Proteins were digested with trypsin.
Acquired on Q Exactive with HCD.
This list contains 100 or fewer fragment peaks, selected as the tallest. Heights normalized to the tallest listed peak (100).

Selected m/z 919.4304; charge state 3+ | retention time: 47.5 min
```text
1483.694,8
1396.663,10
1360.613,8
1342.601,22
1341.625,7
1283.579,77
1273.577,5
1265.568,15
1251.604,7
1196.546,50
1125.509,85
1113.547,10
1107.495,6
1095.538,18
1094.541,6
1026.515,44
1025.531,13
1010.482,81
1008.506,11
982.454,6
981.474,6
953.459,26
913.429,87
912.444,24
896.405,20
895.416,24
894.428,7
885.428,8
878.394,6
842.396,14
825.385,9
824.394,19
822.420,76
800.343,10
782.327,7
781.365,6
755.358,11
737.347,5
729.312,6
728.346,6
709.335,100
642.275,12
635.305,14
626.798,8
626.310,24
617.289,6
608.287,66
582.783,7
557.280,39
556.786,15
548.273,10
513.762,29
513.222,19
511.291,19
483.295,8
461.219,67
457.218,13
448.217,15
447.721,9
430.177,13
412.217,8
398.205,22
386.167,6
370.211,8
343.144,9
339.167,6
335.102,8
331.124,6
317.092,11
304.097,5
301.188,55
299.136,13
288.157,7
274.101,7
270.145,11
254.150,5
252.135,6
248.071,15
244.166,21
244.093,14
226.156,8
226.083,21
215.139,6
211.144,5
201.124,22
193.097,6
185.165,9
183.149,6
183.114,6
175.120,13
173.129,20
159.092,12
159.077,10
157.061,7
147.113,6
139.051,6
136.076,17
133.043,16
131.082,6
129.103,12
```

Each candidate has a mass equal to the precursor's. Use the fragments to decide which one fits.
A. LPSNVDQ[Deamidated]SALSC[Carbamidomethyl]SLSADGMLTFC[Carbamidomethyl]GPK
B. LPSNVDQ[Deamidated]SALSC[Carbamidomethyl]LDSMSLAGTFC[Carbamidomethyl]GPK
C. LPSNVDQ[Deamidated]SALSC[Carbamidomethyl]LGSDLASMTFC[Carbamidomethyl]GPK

A fits best. Matching the b and y ions to the spectrum gives 25 for A, 17 for B and 17 for C.

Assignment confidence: 0.95
Fragment assignments: y1 +K = 147.113; y2 +P = 244.166; y3 +G = 301.188; y4 +C[Carbamidomethyl] = 461.219; y5 +F = 608.287; y6 +T = 709.335; y7 +L = 822.420; y8 +M = 953.459; y9 +G = 1010.482; y10 +D = 1125.509; y11 +A = 1196.546; y12 +S = 1283.579; y13 +L = 1396.663; y14 +S = 1483.694; b2 +LP = 211.144; b4 +SN = 412.217; b5 +V = 511.291; b6 +D = 626.310; b7 +Q[Deamidated] = 755.358; b8 +S = 842.396; b9 +A = 913.429; b10 +L = 1026.515; b11 +S = 1113.547; b12 +C[Carbamidomethyl] = 1273.577; b13 +S = 1360.613; y1-H2O = 129.103; y2-H2O = 226.156; y10-H2O = 1107.495; y12-H2O = 1265.568; b7-H2O = 737.347; b9-H2O = 895.416; b9-NH3 = 896.405; b10-H2O = 1008.506; b11-H2O = 1095.538; b13-H2O = 1342.601; a2 = 183.149; a5 = 483.295; a9 = 885.428; internal SA-CO = 131.082; internal SA = 159.077; internal LS-CO = 173.129; internal LS-H2O = 183.114; internal LS = 201.124; internal LT = 215.139; internal ADG = 244.093; internal SC[Carbamidomethyl] = 248.071; internal SLS-H2O = 270.145; internal SLS = 288.157; internal PSN = 299.136; internal DGM = 304.097; internal SC[Carbamidomethyl]S-H2O = 317.092; internal SADG = 331.124; internal SC[Carbamidomethyl]S = 335.102; internal PSNV = 398.205; internal PSNVDQ[Deamidated] = 642.275; immonium C(cam) = 133.043